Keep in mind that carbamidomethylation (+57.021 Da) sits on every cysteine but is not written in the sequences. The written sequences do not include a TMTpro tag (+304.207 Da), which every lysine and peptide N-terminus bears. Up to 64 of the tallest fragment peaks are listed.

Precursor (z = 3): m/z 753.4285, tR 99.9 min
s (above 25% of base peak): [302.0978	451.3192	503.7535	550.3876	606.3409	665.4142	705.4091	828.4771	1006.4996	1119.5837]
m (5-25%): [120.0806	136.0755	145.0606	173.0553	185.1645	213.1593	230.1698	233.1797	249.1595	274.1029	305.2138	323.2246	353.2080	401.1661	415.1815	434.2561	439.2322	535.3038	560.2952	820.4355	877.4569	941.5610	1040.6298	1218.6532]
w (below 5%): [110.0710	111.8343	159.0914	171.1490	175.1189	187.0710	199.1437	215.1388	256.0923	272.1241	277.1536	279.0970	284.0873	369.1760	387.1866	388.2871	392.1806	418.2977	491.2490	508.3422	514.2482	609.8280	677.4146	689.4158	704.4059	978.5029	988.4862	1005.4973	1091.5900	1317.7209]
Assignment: ETAVDGELVVLYDVK (99%)
Mods: only the fixed ones | Chemical formula: C90[13C]14H170N18[15N]4O32 | Share of listed intensity explained: 80% | Cleavages seen: 14 of 14 | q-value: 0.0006 | Taxon: Homo sapiens | Observed mass: 2257.264 Da | Stretches of unproven order: none
Peak labels:
ion	m/z
b4	705.4091
b7	1006.4996
y1	451.3192
y4	828.4771
DGE internal	302.0978
y3	665.4142
y2	550.3876
b3	606.3409
b8	1119.5837
y5	941.5610
b6	877.4569
b5	820.4355
b9	1218.6532
imm(Y)	136.0755
y6	1040.6298
LV-CO internal	185.1645
intact tag	305.2138
DGEL internal	415.1815
b1	434.2561
LV internal	213.1593
VDGE internal	401.1661
LY-CO internal	249.1595
b2	535.3038
DG-CO internal	145.0606
DG internal	173.0553
LYD internal	392.1806
b10	1317.7209
a7	978.5029
a4	677.4146
YD internal	279.0970
VV-CO internal	171.1490
VV internal	199.1437
a8	1091.5900
b7-H2O	988.4862
TAVD internal	387.1866
GE internal	187.0710
VDG internal	272.1241
DGE-H2O internal	284.0873
LY internal	277.1536
VLYD internal	491.2490

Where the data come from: The sample derives from Homo sapiens. Digestion: trypsin. The instrument was Orbitrap Exploris 480, and the fragmentation method was HCD.